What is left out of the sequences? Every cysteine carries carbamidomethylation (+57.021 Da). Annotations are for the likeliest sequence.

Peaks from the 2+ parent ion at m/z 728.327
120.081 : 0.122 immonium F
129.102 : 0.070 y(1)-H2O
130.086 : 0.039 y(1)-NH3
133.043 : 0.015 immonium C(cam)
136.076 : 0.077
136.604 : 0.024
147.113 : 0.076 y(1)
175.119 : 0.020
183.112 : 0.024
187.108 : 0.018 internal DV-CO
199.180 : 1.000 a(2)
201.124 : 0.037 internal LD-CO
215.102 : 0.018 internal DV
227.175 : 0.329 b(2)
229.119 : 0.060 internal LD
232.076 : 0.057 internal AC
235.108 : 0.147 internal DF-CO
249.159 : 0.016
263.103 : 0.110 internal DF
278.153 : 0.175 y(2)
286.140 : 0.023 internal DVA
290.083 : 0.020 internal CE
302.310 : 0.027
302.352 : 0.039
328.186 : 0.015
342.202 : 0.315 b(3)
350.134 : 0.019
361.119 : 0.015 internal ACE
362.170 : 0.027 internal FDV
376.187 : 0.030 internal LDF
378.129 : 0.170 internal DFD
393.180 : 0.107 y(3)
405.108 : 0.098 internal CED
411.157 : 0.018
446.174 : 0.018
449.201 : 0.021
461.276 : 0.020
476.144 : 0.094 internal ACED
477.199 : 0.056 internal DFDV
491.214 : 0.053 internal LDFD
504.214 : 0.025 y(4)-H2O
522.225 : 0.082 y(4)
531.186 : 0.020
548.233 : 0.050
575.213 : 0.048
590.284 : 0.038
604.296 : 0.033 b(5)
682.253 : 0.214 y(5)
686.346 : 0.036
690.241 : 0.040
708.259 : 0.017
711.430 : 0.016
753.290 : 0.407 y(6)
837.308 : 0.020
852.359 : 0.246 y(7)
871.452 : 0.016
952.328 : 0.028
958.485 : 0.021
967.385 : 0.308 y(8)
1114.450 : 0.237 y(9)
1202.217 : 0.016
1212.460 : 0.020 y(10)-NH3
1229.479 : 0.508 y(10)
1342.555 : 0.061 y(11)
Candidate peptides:
* LLDFDVACEDMK - secure, 99%
Modifications: only the fixed ones | Bond coverage: 11 of 11 | Order not fixed by the main ion series: none

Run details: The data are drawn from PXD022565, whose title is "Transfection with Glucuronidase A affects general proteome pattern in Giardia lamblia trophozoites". Material from Giardia duodenalis assemblage B was analysed. Sample conditions: strain: WBC6; material: trophozoites; genotype: wild type (untransfected); medium: modified TYI-S-33. Protease: trypsin. The instrument was Q Exactive HF, and the fragmentation method was HCD.